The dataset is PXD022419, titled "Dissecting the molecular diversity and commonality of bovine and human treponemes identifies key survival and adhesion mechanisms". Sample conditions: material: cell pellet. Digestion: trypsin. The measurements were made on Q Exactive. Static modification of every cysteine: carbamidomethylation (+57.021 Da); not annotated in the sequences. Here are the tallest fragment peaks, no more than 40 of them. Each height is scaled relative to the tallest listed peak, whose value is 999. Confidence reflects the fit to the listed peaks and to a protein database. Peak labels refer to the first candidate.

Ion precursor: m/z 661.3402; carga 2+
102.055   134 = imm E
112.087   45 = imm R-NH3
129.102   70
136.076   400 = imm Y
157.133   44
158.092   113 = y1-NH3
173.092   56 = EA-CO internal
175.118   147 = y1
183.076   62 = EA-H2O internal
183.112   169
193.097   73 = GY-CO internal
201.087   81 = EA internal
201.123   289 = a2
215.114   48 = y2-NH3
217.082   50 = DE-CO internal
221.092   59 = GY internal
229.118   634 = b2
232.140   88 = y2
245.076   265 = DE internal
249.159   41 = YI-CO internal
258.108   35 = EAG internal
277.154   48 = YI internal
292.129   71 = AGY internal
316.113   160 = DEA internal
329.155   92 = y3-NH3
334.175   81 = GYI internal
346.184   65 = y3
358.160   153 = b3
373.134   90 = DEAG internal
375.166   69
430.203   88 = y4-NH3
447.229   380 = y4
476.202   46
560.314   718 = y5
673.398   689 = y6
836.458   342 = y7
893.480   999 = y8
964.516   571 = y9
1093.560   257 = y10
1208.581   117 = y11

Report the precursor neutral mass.
1320.666 Da, the result of (m/z minus 1.00728) times 2.

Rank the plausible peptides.
LDEAGYIITNGR, 99%

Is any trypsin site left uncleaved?
No.